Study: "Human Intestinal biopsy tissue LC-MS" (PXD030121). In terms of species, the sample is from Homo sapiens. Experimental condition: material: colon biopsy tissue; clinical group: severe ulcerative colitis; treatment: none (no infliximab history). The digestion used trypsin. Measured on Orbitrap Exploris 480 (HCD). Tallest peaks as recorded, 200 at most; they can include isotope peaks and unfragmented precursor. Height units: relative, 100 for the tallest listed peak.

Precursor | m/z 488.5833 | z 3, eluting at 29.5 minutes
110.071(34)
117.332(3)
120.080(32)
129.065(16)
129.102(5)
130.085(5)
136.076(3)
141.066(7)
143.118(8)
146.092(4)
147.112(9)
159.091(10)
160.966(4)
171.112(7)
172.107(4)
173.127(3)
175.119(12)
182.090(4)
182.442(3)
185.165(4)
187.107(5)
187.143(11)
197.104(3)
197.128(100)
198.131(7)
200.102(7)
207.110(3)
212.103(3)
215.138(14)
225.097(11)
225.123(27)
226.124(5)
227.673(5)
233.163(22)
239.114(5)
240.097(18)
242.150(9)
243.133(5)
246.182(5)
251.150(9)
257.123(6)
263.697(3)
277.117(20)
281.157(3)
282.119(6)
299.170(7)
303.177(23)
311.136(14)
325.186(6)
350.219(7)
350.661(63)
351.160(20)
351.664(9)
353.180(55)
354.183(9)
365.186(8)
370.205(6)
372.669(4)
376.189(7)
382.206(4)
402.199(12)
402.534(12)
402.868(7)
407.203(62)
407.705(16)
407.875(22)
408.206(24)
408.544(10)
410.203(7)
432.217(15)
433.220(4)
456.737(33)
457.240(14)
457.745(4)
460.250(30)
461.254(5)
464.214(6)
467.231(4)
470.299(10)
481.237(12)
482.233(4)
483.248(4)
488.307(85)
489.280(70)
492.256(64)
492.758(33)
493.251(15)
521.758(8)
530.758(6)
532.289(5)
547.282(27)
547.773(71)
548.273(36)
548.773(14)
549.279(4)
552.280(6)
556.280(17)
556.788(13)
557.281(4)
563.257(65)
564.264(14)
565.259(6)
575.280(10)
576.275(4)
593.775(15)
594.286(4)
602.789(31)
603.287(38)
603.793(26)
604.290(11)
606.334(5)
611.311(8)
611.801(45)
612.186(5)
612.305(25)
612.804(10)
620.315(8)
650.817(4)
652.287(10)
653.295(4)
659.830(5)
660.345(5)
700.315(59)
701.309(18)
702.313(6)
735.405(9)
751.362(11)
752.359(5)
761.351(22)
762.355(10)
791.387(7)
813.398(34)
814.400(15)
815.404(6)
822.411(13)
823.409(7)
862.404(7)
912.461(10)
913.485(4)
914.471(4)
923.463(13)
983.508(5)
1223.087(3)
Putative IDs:
- [Glu->pyro-Glu]-ELQQAVLHMEQR	70%
Measured neutral mass: 1462.728 Da
Labelled peaks:
110.071 → H immonium
143.118 → AV-CO internal
171.112 → AV internal
172.107 → QA-CO internal
175.119 → y1
197.128 → a2
198.131 → a2 isotope
200.102 → QA internal
207.110 → b2-H2O
225.123 → b2
226.124 → b2 isotope
242.150 → LQ internal
251.150 → LH internal
257.123 → QQ internal
299.170 → QAV internal
303.177 → y2
325.186 → a3
350.219 → VLH internal
350.661 → y5++
351.160 → y5++ isotope
351.664 → y5++ 2nd isotope
353.180 → b3
354.183 → b3 isotope
370.205 → LQQ internal
407.203 → y6++
407.705 → y6++ isotope
432.217 → y3
433.220 → y3 isotope
456.737 → y7++
457.240 → y7++ isotope
457.745 → y7++ 2nd isotope
464.214 → b4-NH3
481.237 → b4
483.248 → y8-H2O++
492.256 → y8++
492.758 → y8++ isotope
547.282 → y9-H2O++
547.773 → y9-NH3++
548.273 → y9-NH3++ isotope
548.773 → y9-NH3++ 2nd isotope
549.279 → y9-NH3++ 3rd isotope
552.280 → b5
556.280 → y9++
563.257 → y4
564.264 → y4 isotope
611.311 → y10-H2O++
611.801 → y10-NH3++
612.305 → y10-NH3++ isotope
612.804 → y10-NH3++ 2nd isotope
620.315 → y10++
700.315 → y5
813.398 → y6
814.400 → y6 isotope
815.404 → y6 2nd isotope
912.461 → y7
983.508 → y8